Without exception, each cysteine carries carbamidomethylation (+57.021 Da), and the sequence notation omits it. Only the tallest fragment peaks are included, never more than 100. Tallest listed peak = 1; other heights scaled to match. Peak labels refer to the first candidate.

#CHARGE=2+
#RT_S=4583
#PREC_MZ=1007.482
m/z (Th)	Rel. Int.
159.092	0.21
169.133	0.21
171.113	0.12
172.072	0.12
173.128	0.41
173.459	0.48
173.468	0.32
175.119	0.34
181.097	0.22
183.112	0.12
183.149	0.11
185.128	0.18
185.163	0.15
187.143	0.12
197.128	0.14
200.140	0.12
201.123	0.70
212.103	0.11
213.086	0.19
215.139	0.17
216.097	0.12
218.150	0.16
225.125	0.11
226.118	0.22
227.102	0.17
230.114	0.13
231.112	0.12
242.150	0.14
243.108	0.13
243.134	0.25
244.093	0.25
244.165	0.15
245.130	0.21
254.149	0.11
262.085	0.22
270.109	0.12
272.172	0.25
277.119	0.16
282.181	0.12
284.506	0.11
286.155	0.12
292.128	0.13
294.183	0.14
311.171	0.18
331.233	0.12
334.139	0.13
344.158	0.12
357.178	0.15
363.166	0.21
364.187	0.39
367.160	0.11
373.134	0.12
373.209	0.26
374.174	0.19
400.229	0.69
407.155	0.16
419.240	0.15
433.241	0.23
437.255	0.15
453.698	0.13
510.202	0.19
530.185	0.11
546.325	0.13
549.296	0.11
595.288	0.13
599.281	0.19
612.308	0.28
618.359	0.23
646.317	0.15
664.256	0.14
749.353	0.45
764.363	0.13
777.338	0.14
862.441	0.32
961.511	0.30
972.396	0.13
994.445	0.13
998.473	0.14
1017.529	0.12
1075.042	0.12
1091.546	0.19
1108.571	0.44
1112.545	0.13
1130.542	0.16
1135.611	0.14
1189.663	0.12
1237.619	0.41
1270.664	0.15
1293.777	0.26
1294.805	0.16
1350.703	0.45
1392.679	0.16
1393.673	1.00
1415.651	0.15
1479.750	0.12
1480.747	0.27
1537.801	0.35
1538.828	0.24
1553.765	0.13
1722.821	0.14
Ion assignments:
ion	m/z
y1+ +R	175.119
y2+ +P	272.172
y6+	749.353
y7+ +I	862.441
y8+ +V	961.511
y9+ +F	1108.571
y10+ +E	1237.619
y11+ +I	1350.703
y12+ +E	1479.750
y14+ +DQ	1722.821
b2+ +YQ	292.128
b3+ +D	407.155
b5+ +QE	664.256
b6+ +I	777.338
y9-NH3+	1091.546
parent-H2O++	998.473
internal DQE	373.134
Proposed peptides:
* YQDQEIEFVISEFNPR (98%)
PTMs: none
Chemical formula: C91H132N22O30
Theoretical neutral mass: 2012.9480 Da
Cleavages seen: 11 of 15
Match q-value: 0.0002

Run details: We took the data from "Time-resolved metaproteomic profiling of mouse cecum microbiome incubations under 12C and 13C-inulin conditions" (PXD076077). Cecal microbial cells incubated anaerobically at 37 °C in 10-fold diluted Gifu medium with 4 g/l inulin or U-13C-inulin; proteins trypsin-digested; label-free DDA LC-MS/MS on Orbitrap Fusion. Proteolysis was carried out with trypsin. Spectra from Orbitrap Fusion, fragmentation method HCD.